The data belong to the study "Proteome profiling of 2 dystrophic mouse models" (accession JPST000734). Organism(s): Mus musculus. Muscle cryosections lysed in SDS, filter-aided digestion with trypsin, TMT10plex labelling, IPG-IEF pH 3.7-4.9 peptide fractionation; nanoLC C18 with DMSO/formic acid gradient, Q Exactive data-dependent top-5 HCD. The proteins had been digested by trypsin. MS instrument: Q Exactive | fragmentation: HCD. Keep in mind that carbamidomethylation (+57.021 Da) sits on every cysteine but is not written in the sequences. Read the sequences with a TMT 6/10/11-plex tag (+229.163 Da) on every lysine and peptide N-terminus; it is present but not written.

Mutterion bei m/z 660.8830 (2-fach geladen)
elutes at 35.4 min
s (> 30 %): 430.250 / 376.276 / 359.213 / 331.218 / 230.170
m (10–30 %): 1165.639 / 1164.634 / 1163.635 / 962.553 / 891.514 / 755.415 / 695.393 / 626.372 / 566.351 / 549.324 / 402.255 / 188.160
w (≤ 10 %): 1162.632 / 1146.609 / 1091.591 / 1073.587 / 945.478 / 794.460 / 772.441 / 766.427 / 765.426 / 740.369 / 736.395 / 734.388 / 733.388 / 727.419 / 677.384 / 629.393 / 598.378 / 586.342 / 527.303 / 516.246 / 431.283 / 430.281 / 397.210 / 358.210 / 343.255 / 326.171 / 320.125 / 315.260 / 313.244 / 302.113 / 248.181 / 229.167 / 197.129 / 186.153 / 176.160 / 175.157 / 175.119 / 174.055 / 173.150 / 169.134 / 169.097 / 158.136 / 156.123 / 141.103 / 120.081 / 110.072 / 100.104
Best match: EAPVEW[Trp->Kynurenin]K, probability 90%
Modified residues: oxidation to kynurenine on W6
Mass error: +1.8 ppm
Intensity explained: 78%
Bond coverage: 6 of 6
Residues whose order the peaks leave open: none
Matched peaks: 376.276 is y(1) | 566.351 is y(2) | 695.393 is y(3) | 794.460 is y(4) | 891.514 is y(5) | 962.553 is y(6) | 359.213 is b(1) | 430.250 is b(2) | 527.303 is b(3) | 626.372 is b(4) | 755.415 is b(5) | 549.324 is y(2)-NH3 | 677.384 is y(3)-H2O | 331.218 is a(1) | 402.255 is a(2) | 598.378 is a(4) | 727.419 is a(5) | 141.103 is AP-CO internal | 169.097 is AP internal | 169.134 is PV-CO internal | 197.129 is PV internal | 302.113 is EW[Trp->Kynurenin]-H2O internal | 320.125 is EW[Trp->Kynurenin] internal | 326.171 is PVE internal | 397.210 is APVE internal | 516.246 is PVEW[Trp->Kynurenin] internal | 230.170 is intact tag